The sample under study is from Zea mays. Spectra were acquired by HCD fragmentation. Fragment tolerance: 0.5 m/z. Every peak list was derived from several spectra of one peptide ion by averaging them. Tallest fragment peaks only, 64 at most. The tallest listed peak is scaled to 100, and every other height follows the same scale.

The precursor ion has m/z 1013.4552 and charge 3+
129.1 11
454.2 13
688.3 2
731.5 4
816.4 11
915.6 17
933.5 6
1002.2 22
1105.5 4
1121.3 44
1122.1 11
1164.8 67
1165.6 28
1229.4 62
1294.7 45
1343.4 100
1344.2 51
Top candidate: KPQVEESYGSGYGSRPQGGEEYGSGGYGR, probability 60%
Annotated peaks: 816.4 y8+; 933.5 a8+; 1002.2 y20-H2O++; 1105.5 b10+; 1121.3 y22++; 1164.8 y23++; 1229.4 y24++; 1343.4 y26++